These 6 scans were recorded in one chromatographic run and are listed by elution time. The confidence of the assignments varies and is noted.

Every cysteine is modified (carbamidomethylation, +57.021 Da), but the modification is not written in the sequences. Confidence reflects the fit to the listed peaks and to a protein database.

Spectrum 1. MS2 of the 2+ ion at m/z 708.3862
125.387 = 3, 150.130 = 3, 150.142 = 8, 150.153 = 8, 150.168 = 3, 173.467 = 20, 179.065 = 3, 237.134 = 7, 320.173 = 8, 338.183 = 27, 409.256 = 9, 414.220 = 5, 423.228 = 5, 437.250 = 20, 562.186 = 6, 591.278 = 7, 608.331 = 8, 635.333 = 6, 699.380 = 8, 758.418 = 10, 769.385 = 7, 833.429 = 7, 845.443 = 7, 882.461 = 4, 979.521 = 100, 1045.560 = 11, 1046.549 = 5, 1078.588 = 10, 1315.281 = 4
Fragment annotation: {"769.385": "y6", "882.461": "y7", "979.521": "y8", "1078.588": "y9", "608.331": "y10++", "338.183": "b3", "437.250": "b4", "635.333": "b11++", "320.173": "b3-H2O", "409.256": "a4", "699.380": "parent-H2O++", "237.134": "internal-HV"}
Peptide call: LSHVPLHQDIEK - near certain
Theoretical neutral mass: 1414.7569 Da
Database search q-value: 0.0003
Protein's organism: Schizosaccharomyces japonicus

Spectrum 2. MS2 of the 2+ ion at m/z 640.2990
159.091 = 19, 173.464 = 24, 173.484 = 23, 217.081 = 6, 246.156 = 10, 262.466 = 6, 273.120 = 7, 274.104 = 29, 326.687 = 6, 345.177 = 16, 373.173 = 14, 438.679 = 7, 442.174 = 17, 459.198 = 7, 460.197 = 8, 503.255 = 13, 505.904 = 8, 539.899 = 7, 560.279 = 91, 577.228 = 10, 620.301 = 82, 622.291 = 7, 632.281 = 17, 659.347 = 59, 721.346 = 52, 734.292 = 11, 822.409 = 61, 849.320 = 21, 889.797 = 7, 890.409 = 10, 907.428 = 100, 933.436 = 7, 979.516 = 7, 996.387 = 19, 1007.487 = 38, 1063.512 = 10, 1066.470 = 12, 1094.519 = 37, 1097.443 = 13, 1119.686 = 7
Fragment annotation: {"620.301": "y6", "721.346": "y7", "907.428": "y8", "1063.512": "y10", "217.081": "b2", "274.104": "b3", "373.173": "b4", "890.409": "y8-NH3", "345.177": "a4", "159.091": "Imm-W"}
Peptide call: TDGVWTPSSSSR - very likely
Theoretical neutral mass: 1278.5840 Da
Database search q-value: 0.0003
Protein's organism: Schizosaccharomyces japonicus
Further peaks fit a co-eluting peptide: LATFDDDEEAR [z=2] - y2 246.156, y6 734.292, y7 849.320, y8 996.387, y9 1097.443

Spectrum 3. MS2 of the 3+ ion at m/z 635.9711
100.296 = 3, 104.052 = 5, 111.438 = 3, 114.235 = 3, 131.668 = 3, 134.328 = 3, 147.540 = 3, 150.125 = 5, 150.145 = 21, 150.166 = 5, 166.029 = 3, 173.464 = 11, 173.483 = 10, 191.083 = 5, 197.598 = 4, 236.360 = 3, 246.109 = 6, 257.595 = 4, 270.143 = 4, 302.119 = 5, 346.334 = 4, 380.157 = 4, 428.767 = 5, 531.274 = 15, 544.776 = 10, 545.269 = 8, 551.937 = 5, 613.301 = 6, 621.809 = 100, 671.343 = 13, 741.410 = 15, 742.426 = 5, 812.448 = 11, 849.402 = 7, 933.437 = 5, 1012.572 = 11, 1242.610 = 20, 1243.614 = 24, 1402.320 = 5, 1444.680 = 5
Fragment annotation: {"849.402": "y7", "544.776": "y10++", "1242.610": "y12", "621.809": "y12++", "671.343": "y13++", "613.301": "y12-NH3++", "302.119": "b3-H2O", "191.083": "a2", "246.109": "internal-SSA", "104.052": "Imm-M", "1243.614": "y12 M+1"}
Peptide call: MSTSSAVPGPAAHESFTTK - toss-up

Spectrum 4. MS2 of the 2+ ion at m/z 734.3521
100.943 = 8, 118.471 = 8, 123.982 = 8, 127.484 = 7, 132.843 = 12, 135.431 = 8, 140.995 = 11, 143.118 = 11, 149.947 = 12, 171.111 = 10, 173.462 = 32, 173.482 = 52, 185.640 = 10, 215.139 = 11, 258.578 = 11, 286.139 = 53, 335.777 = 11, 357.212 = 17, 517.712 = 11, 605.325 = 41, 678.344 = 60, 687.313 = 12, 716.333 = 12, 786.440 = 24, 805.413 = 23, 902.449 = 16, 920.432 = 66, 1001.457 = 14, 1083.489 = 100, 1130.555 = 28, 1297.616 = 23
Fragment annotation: {"605.325": "y6", "805.413": "y8", "920.432": "y9", "1083.489": "y10", "1297.616": "y12", "171.111": "b2", "286.139": "b3", "716.333": "b7-H2O", "143.118": "a2"}
Peptide call: GIDVYDAEGNSLSK - very likely
Theoretical neutral mass: 1466.6889 Da
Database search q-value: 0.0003
Protein's organism: Schizosaccharomyces japonicus

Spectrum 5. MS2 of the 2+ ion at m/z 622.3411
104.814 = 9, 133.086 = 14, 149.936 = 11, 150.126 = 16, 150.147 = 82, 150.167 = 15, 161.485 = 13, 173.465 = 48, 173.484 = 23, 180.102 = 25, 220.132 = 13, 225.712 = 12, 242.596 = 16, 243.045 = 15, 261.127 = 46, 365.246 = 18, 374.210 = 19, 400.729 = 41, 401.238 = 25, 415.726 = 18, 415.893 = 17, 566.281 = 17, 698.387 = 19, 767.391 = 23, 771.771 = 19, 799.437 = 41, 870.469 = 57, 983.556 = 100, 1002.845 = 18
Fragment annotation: {"698.387": "y6", "799.437": "y7", "870.469": "y8", "983.556": "y9", "261.127": "b2", "374.210": "b3"}
Peptide call: IM[Oxidation]LATYFGALK - very likely
Theoretical neutral mass: 1242.6682 Da
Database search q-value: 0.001
Protein's organism: Schizosaccharomyces japonicus

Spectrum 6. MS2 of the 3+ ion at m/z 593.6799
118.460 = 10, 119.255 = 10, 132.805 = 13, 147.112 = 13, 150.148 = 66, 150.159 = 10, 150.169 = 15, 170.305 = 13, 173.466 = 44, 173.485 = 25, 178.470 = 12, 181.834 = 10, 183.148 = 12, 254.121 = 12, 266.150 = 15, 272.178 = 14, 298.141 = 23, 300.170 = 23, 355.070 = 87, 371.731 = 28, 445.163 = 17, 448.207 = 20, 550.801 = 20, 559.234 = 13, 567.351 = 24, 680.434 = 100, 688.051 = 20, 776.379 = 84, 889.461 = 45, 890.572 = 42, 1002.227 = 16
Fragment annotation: {"147.112": "y1", "448.207": "y4", "776.379": "y7", "889.461": "y8", "567.351": "b5", "680.434": "b6", "890.572": "b8", "559.234": "y5-NH3"}
Peptide call: KPVELLPLLSLQDADK - very likely
Theoretical neutral mass: 1778.0190 Da
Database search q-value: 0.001
Protein's organism: Schizosaccharomyces japonicus

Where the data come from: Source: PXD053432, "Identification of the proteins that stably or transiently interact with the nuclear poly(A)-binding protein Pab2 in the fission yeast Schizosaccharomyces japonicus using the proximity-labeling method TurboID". The sample analysed here came from Schizosaccharomyces japonicus. Conditions of this sample: material: vegetative cells; genotype: Pab2-TurboID fusion; treatment: bait: Pab2-TurboID proximity labeling; extract: streptavidin enrichment of biotinylated proteins. For digestion, trypsin was used. Instrument = Orbitrap Fusion; fragmentation = HCD.